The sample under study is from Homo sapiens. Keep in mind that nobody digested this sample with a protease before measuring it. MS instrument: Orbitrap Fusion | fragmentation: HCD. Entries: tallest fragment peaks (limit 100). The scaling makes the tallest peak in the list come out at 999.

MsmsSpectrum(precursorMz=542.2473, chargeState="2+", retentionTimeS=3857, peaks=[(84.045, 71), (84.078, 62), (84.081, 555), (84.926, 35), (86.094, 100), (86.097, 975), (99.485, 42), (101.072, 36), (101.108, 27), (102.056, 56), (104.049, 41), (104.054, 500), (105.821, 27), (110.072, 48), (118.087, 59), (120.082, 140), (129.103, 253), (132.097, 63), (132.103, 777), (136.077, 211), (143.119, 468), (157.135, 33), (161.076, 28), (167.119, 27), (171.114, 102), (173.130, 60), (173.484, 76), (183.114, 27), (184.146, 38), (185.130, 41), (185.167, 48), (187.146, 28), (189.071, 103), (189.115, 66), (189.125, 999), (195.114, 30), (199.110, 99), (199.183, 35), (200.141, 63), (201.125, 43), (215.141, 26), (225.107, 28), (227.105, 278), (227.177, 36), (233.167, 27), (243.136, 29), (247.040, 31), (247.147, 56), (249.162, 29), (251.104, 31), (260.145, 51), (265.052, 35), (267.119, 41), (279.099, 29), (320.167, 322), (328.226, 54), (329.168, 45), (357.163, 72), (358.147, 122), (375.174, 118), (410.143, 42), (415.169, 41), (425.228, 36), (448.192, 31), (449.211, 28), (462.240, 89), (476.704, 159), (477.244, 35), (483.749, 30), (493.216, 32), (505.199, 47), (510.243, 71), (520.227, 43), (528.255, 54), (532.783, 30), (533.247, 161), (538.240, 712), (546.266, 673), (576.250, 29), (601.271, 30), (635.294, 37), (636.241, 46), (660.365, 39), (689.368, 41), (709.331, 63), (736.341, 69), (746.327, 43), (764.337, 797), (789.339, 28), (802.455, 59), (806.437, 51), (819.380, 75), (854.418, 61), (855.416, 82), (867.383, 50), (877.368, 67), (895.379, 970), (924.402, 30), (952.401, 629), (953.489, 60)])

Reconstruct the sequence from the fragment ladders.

The precursor is at m/z 542.2473, its charge is 2+, and its neutral mass is 1082.480 Da.

y ions read from the C-terminal end; the starting point is water plus a proton (19.018):
y1 132.103: +113.085 = L/I
y2 189.125: +57.022 = G
y3 320.167: +131.042 = M
y4 449.211: +129.044 = E
y5 546.266: +97.055 = P
y6 709.331: +163.065 = Y
Beyond the last y ion, up to the whole peptide (MH+): 374.16 = a gap, not read here

Beginning at a proton (1.007), read the b ions from the N-terminus:
b2 260.145: +259.138 = a gap that may be K + M (this step gives no order)
b3 375.174: +115.029 = D
b4 538.240: +163.066 = Y
b5 635.294: +97.054 = P
b6 764.337: +129.043 = E
b7 895.379: +131.042 = M
b8 952.401: +57.022 = G
Taking water and the last b ion from MH+ leaves 113.08 = L/I

Result: <259.138>DYPEMGL, incomplete where a mass is shown. I and L are not distinguished.

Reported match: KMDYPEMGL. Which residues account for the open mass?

259.138 Da is KM, whose residues add up to 259.135.
Its calculated mass is 1082.478 Da, and the precursor gives 1082.480.

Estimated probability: 0.99
Peaks accounted for:
* 84.045 = Imm-E-H2O
* 84.081 = Imm-K-NH3
* 86.097 = Imm-L/I
* 101.108 = a1
* 102.056 = Imm-E
* 104.054 = Imm-M
* 132.103 = y1
* 136.077 = Imm-Y
* 161.076 = int(MG-CO)
* 171.114 = y2-H2O
* 189.071 = int(MG)
* 189.125 = y2
* 199.110 = int(PE-CO)
* 227.105 = int(PE)
* 251.104 = int(DY-CO)
* 260.145 = b2
* 279.099 = int(DY)
* 320.167 = y3
* 357.163 = b3-H2O
* 358.147 = b3-NH3
* 375.174 = b3
* 410.143 = int(MDY)
* 415.169 = int(PEMG)
* 448.192 = b7(2+)
* 449.211 = y4
* 476.704 = b8(2+)
* 505.199 = int(DYPE)
* 510.243 = a4
* 520.227 = b4-H2O
* 528.255 = y5-H2O
* 533.247 = parent-H2O(2+)
* 538.240 = b4
* 546.266 = y5
* 635.294 = b5
* 709.331 = y6
* 736.341 = a6
* 746.327 = b6-H2O
* 764.337 = b6
* 867.383 = a7
* 877.368 = b7-H2O
* 895.379 = b7
* 924.402 = a8
* 952.401 = b8